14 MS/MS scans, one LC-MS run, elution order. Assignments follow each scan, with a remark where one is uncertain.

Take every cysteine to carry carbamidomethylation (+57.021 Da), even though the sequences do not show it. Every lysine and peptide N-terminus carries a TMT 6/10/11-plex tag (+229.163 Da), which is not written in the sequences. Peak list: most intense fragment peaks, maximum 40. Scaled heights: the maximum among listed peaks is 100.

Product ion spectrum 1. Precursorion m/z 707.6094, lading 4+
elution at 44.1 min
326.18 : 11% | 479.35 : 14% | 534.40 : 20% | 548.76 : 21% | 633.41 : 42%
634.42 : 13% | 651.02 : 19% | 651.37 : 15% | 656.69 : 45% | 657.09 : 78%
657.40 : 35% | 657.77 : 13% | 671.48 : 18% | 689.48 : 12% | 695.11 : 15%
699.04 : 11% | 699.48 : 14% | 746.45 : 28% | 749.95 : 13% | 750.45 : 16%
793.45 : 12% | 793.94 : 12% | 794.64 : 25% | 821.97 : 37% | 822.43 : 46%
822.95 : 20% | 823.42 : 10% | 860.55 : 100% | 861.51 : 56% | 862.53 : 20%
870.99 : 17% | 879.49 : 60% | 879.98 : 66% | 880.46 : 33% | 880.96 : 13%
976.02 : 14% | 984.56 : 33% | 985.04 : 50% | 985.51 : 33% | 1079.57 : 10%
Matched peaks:
479.35  b7++
534.40  y3
633.41  b4
634.42  b4 isotope
656.69  y16+++ or b11-H2O++
671.48  y4
695.11  y17+++
746.45  b5
749.95  y11++
793.45  y12++
821.97  y13++
860.55  b6
861.51  b6 isotope
879.49  y14++
984.56  y16++
Top hit: AATCINPLN(+0.98)GSVCERPAN(+0.98)HSAK
Certainty: probable
Calculated mass: 2826.4158 Da
Share of listed intensity explained: 45%
Measured neutral mass: 2826.408 Da

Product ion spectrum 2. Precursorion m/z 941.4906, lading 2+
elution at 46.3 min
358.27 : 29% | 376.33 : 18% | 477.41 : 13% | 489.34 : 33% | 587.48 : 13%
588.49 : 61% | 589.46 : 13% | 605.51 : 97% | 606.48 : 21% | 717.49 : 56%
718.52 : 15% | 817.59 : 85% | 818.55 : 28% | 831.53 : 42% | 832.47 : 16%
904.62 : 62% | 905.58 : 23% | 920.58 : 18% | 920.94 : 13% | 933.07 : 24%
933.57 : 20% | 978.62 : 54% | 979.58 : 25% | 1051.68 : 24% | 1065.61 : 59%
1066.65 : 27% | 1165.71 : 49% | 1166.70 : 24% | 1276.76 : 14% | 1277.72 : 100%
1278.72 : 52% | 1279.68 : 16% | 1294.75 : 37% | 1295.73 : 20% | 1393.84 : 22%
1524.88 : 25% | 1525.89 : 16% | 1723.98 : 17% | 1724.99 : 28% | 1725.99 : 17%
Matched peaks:
358.27  b1
376.33  y1
477.41  y2
489.34  b2
587.48  y3-H2O
588.49  b3
589.46  b3 isotope
605.51  y3
606.48  y3 isotope
717.49  b4
718.52  b4 isotope
817.59  y5
818.55  y5 isotope
831.53  b5
832.47  b5 isotope
904.62  y6
905.58  y6 isotope
978.62  b6
979.58  b6 isotope
1051.68  y7
1065.61  b7
1066.65  b7 isotope
1165.71  y8
1166.70  y8 isotope
1276.76  y9-H2O
1277.72  b9
1278.72  b9 isotope
1294.75  y9
1295.73  y9 isotope
1393.84  y10
1524.88  y11
1525.89  y11 isotope
Top hit: QMVENFSPN(+0.98)QTK
Certainty: secure
Calculated mass: 1880.9708 Da
Share of listed intensity explained: 88%
Measured neutral mass: 1880.967 Da

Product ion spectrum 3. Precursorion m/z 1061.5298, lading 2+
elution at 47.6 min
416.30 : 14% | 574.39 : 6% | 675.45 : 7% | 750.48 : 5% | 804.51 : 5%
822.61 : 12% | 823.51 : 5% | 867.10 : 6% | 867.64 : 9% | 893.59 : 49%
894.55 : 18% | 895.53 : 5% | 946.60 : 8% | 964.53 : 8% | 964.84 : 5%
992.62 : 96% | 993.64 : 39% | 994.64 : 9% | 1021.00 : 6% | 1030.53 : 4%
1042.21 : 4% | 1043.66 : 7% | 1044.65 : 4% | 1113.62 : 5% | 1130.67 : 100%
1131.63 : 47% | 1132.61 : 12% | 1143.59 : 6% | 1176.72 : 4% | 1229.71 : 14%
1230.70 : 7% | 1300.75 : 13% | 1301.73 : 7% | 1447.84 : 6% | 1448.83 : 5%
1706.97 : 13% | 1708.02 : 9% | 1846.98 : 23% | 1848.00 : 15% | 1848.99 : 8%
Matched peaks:
416.30  b2
574.39  b4
675.45  b5
750.48  y7
804.51  b6-H2O
822.61  b6
823.51  b6 isotope
893.59  b7
894.55  b7 isotope
946.60  y9
964.53  a8
992.62  b8
993.64  b8 isotope
1113.62  y11-NH3
1130.67  y11
1131.63  y11 isotope
1176.72  b10
1229.71  y12
1230.70  y12 isotope
1300.75  y13
1301.73  y13 isotope
1447.84  y14
1448.83  y14 isotope
1706.97  y17
1708.02  y17 isotope
1846.98  b17
1848.00  b17 isotope
Top hit: AN(+0.98)ASTFAVPSPVSNSADTR
Certainty: secure
Calculated mass: 2121.0541 Da
Share of listed intensity explained: 87%
Measured neutral mass: 2121.045 Da

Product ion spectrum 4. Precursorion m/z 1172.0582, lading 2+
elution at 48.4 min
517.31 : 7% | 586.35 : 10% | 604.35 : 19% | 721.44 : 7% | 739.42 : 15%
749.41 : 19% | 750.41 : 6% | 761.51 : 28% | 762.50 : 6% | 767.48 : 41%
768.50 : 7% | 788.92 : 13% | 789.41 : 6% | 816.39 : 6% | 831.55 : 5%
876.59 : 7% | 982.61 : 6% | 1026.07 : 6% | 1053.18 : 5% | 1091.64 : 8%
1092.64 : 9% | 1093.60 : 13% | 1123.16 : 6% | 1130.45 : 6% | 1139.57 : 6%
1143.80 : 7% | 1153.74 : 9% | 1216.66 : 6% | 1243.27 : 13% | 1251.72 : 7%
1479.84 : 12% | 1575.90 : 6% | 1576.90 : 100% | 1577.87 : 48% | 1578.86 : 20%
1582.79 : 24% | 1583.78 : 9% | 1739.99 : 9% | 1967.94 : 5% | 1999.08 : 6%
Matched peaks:
517.31  b3
586.35  b4-H2O
604.35  b4
739.42  a5
749.41  b5-H2O
761.51  y5
762.50  y5 isotope
767.48  b5
768.50  b5 isotope
788.92  y12++
876.59  y6
1091.64  y8
1092.64  b8
1251.72  y9
1479.84  y11
1576.90  y12
1577.87  y12 isotope
1582.79  b12
1583.78  b12 isotope
1739.99  y13
1967.94  b16
1999.08  y16
Top hit: N(+0.98)ATSYPPMCSQDAGWAK
Certainty: probable
Calculated mass: 2342.1077 Da
Share of listed intensity explained: 75%
Measured neutral mass: 2342.102 Da

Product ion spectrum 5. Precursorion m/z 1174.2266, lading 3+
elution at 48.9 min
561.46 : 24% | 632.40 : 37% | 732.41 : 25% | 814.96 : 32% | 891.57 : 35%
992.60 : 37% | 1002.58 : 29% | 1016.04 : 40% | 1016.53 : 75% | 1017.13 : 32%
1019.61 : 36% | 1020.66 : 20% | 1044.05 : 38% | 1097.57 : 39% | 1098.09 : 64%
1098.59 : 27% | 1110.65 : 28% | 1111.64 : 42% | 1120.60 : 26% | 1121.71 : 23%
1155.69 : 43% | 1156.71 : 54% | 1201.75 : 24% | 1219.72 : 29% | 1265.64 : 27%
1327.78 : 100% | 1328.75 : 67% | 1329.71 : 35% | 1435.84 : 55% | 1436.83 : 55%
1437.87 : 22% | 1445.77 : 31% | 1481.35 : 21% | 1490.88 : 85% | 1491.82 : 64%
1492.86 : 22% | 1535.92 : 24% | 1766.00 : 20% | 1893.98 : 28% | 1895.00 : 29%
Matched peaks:
561.46  y3
632.40  y4
732.41  b5
891.57  y6
992.60  y7
1002.58  b8-NH3
1016.04  b17++
1019.61  b8
1020.66  b8 isotope
1097.57  b18++
1120.60  b9
1121.71  b9 isotope
1155.69  y8
1201.75  b10-H2O
1219.72  b10
1327.78  y10
1328.75  y10 isotope
1435.84  b12
1490.88  y11
1491.82  y11 isotope
1893.98  b16
1895.00  b16 isotope
Top hit: STEGQSSLTVTN(+0.98)VTEEHYGN(+0.98)YTCVAANK
Certainty: uncertain
Measured neutral mass: 3519.658 Da

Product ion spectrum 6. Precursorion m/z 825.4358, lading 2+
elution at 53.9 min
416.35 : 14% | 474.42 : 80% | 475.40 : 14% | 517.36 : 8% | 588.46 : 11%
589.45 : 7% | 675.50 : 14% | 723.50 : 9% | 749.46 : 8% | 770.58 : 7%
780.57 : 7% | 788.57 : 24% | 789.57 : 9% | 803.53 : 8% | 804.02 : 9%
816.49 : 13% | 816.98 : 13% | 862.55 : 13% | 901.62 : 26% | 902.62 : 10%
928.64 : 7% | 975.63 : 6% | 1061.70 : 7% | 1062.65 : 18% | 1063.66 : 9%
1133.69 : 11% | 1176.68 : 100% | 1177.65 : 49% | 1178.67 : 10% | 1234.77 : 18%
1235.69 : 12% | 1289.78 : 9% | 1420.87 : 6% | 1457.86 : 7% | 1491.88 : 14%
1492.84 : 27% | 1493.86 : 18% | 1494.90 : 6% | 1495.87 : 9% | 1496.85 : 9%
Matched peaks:
416.35  b2
474.42  y4
475.40  y4 isotope
517.36  b3
588.46  b4
589.45  y5
675.50  b5
749.46  y6
770.58  b6-H2O
788.57  b6
789.57  b6 isotope
816.49  prec-H2O++
862.55  y7
901.62  b7
902.62  b7 isotope
975.63  y8
1061.70  b8
1062.65  y9
1063.66  y9 isotope
1133.69  y10
1176.68  b9
1177.65  b9 isotope
1234.77  y11
1235.69  y11 isotope
1289.78  b10
1457.86  b12-H2O
Top hit: GETASLLCN(+0.98)ISVR
Certainty: secure
Calculated mass: 1648.8657 Da
Share of listed intensity explained: 77%
Measured neutral mass: 1648.857 Da

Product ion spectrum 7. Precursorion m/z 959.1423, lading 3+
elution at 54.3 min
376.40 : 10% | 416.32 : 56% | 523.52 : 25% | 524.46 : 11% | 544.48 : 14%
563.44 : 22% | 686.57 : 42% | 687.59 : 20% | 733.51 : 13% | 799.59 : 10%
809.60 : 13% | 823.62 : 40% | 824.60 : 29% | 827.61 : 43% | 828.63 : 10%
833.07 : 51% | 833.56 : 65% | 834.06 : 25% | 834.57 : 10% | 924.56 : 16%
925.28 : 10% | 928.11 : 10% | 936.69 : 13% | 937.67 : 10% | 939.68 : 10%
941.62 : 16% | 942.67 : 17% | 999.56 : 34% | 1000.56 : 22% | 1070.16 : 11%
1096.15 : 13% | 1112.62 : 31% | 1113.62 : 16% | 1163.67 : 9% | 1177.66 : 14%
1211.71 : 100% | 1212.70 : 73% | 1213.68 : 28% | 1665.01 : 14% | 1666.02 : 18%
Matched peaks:
376.40  y1
523.52  y2
686.57  y3
687.59  y3 isotope
823.62  y4
833.07  y12++
936.69  y5
999.56  b7
1000.56  b7 isotope
1112.62  b8
1113.62  b8 isotope
1211.71  b9
1212.70  b9 isotope
1665.01  y12
1666.02  y12 isotope
Top hit: MYSEGSDIVPQSN(+0.98)ETALHYFK
Certainty: uncertain
Next best: MYSEGSDIVPQ(+0.98)SNETALHYFK (outside chance)
The peaks do not settle the modification site.
Measured neutral mass: 2874.405 Da

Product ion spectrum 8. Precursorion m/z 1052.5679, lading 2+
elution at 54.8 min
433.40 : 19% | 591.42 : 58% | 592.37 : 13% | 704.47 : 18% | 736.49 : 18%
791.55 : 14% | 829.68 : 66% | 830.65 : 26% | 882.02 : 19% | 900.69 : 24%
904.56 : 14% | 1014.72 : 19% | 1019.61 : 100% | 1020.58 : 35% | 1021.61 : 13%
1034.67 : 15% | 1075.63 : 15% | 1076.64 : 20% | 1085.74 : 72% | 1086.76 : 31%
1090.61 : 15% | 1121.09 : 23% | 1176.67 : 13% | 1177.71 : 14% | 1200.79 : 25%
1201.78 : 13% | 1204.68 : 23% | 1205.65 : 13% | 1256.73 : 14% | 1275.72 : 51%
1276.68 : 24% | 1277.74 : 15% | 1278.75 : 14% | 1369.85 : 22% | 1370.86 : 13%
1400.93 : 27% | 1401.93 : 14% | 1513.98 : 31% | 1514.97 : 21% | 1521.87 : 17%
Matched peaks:
433.40  y2
591.42  b3
592.37  b3 isotope
704.47  b4
791.55  b5
829.68  y6
830.65  y6 isotope
900.69  y7
904.56  b6
1014.72  y8
1019.61  b7
1020.58  b7 isotope
1085.74  y9
1086.76  y9 isotope
1090.61  b8
1176.67  a9
1200.79  y10
1201.78  y10 isotope
1204.68  b9
1205.65  b9 isotope
1275.72  b10
1276.68  b10 isotope
1400.93  y12
1401.93  y12 isotope
1513.98  y13
1514.97  y13 isotope
Top hit: DMN(+0.98)ISLDANAPLSVGK
Certainty: probable
Calculated mass: 2103.1288 Da
Share of listed intensity explained: 77%
Measured neutral mass: 2103.121 Da

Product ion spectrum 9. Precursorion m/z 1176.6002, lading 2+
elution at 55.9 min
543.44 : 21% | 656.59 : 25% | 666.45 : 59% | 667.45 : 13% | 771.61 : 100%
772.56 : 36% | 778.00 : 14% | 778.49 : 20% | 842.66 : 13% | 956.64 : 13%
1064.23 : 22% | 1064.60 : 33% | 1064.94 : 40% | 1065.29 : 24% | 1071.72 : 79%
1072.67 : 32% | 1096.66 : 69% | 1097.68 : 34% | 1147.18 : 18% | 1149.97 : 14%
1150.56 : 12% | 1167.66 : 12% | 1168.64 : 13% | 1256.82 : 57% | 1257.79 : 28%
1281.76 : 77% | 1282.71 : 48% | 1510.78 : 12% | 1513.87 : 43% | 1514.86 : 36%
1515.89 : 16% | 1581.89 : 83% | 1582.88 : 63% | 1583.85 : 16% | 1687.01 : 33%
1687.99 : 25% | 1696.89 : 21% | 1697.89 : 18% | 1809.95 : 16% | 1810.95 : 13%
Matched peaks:
543.44  b3
656.59  b4
666.45  y5
667.45  y5 isotope
771.61  b5
772.56  b5 isotope
842.66  b6
956.64  b7
1071.72  b8
1072.67  b8 isotope
1096.66  y9
1097.68  y9 isotope
1167.66  y10
1256.82  b10
1257.79  b10 isotope
1281.76  y11
1282.71  y11 isotope
1510.78  y13
1581.89  y14
1582.88  y14 isotope
1687.01  b14
1687.99  b14 isotope
1696.89  y15
1697.89  y15 isotope
1809.95  y16
1810.95  y16 isotope
Top hit: ITVLDANDNAPAFN(+0.98)QSLYR
Certainty: secure
Calculated mass: 2351.1960 Da
Share of listed intensity explained: 76%
Measured neutral mass: 2351.186 Da

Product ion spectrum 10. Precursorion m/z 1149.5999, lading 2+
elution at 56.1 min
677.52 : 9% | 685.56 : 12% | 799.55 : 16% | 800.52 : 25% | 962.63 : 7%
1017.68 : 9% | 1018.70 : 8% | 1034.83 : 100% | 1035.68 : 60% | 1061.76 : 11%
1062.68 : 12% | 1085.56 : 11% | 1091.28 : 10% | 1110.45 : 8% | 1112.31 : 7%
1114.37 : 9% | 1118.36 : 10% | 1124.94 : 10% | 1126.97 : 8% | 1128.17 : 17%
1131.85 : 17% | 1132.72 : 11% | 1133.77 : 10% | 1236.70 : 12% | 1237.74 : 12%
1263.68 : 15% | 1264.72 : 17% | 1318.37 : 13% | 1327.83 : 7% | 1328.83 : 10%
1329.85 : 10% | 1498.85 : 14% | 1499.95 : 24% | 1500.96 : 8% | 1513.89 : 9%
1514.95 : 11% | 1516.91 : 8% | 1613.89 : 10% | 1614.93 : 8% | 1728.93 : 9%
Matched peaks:
677.52  y4
685.56  b4
800.52  b5
1017.68  y7-NH3
1034.83  y7
1035.68  y7 isotope
1062.68  b7
1236.70  y9
1237.74  y9 isotope
1264.72  b9
1498.85  y11
1613.89  y12
1614.93  y12 isotope
1728.93  y13
Top hit: NLIN(+0.98)DYVSN(+0.98)QTQGMIK
Certainty: uncertain
Next best: NLINDYVSN(+0.98)QTQ(+0.98)GMIK (outside chance); N(+0.98)LINDYVSN(+0.98)QTQGMIK (outside chance)
The peaks do not settle the modification site.
Measured neutral mass: 2297.185 Da

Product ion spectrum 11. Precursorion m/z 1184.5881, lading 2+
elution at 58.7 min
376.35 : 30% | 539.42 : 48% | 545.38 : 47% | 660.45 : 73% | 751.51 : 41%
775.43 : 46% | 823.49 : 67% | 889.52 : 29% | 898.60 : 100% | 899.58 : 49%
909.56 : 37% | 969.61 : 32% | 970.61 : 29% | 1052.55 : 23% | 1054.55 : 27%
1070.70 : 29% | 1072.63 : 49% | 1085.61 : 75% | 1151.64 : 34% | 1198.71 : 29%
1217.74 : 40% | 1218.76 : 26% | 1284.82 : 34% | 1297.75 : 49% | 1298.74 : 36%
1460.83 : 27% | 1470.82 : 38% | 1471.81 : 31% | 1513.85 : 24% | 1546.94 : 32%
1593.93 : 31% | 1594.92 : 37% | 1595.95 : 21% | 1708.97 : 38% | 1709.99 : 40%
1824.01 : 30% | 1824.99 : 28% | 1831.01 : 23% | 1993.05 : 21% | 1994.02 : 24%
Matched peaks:
376.35  y1
545.38  b3
660.45  b4
775.43  b5
889.52  b6
898.60  y5
899.58  y5 isotope
969.61  y6
1052.55  b7
1070.70  y7
1151.64  b8
1217.74  y8
1218.76  y8 isotope
1470.82  b11
1471.81  b11 isotope
1593.93  y11
1594.92  y11 isotope
1708.97  y12
1709.99  y12 isotope
1824.01  y13
1824.99  y13 isotope
1993.05  b15
1994.02  b15 isotope
Top hit: SLDN(+0.98)DNYVFTAPYFN(+0.98)K
Certainty: secure
Calculated mass: 2367.1676 Da
Share of listed intensity explained: 58%
Measured neutral mass: 2367.162 Da

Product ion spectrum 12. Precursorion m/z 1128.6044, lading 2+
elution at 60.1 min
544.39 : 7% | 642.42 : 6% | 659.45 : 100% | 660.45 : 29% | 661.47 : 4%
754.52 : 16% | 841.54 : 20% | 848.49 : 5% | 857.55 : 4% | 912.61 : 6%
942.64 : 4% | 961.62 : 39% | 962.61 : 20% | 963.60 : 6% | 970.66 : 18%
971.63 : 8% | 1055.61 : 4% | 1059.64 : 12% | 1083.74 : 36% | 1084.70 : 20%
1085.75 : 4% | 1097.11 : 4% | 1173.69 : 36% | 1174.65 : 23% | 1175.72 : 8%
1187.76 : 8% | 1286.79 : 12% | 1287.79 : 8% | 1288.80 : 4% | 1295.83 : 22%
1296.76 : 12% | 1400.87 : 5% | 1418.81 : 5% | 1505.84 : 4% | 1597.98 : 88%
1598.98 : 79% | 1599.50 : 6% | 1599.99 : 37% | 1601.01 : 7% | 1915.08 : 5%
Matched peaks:
544.39  b3
642.42  b4-NH3
659.45  b4
660.45  b4 isotope
848.49  y7
857.55  b6
942.64  a7
961.62  y8
962.61  y8 isotope
970.66  b7
971.63  b7 isotope
1055.61  a8
1059.64  y9-NH3
1083.74  b8
1084.70  b8 isotope
1173.69  y10
1174.65  y10 isotope
1286.79  y11
1287.79  y11 isotope
1295.83  b10
1296.76  b10 isotope
1597.98  y14
1598.98  y14 isotope
Top hit: INSDPTLLPN(+0.98)ITLGCEIR
Certainty: probable
Calculated mass: 2255.2034 Da
Share of listed intensity explained: 80%
Measured neutral mass: 2255.194 Da

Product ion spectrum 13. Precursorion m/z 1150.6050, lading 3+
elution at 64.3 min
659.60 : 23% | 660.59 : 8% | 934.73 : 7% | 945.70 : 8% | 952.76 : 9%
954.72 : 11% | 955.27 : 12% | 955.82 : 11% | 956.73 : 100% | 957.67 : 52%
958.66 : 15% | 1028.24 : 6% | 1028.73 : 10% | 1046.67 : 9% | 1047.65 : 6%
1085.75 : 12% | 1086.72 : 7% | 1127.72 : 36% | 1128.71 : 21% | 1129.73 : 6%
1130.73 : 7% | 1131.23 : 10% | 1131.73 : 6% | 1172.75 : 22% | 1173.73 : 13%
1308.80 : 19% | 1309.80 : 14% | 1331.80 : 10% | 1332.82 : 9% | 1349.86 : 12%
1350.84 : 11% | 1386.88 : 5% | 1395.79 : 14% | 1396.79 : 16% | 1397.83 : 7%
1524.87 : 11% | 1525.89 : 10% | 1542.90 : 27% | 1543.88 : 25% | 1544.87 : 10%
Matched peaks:
659.60  y4
660.59  y4 isotope
954.72  y16++
956.73  y7
957.67  y7 isotope
1028.24  y17++
1046.67  b7
1047.65  b7 isotope
1085.75  y8
1086.72  y8 isotope
1127.72  b8-H2O
1130.73  b18-H2O++
1172.75  y9
1173.73  y9 isotope
1308.80  b9
1386.88  y11
1395.79  b10
1524.87  b11-H2O
1542.90  b11
1543.88  b11 isotope
Top hit: ETQEN(+0.98)LTVYSFPTPLLTLSEPEAPEGK
Certainty: favoured
Next best: ETQ(+0.98)ENLTVYSFPTPLLTLSEPEAPEGK (outside chance)
The peaks do not settle the modification site.
Measured neutral mass: 3448.793 Da

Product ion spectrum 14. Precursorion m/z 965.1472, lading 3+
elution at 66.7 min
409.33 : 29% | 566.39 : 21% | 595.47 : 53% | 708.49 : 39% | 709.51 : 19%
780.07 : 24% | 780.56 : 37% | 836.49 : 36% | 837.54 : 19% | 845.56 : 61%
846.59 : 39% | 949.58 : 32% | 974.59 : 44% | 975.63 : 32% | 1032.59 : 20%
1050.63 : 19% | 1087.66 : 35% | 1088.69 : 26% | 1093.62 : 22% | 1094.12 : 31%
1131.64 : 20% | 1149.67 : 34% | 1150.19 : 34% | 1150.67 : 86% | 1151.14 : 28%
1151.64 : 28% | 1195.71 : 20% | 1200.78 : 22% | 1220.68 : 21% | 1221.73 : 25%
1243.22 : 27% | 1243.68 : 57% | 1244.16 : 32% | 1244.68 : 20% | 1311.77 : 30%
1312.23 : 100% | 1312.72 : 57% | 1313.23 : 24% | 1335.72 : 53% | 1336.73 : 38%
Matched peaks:
409.33  y3
595.47  y4
708.49  y5
709.51  y5 isotope
780.07  y13++
836.49  b5
845.56  y6
846.59  y6 isotope
949.58  b6
974.59  y7
975.63  y7 isotope
1032.59  b7-H2O
1050.63  b7
1087.66  y8
1088.69  y8 isotope
1093.62  b18++
1131.64  b8-H2O
1149.67  b8
1150.19  b19++
1200.78  y9
1220.68  b9
1243.22  b20++
1311.77  b21++ or y10-H2O
1335.72  b10
1336.73  b10 isotope
Top hit: CN(+0.98)TTEITVAN(+0.98)GTAELLEHIWHPR
Certainty: probable
Calculated mass: 2892.4279 Da
Share of listed intensity explained: 58%
Measured neutral mass: 2892.420 Da

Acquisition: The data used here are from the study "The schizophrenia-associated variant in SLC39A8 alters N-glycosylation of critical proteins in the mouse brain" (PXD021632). The sample: organism: Mus musculus; material: cerebral cortex; time: adult; extract: N-glycopeptides (HILIC and multi-lectin enrichment, PNGase F deglycosylated); fraction: 8. Peptides were generated by digestion with trypsin. Fragmentation was carried out by CID, with Orbitrap Fusion Lumos as the instrument. Fragment m/z values are accurate only to about 0.5.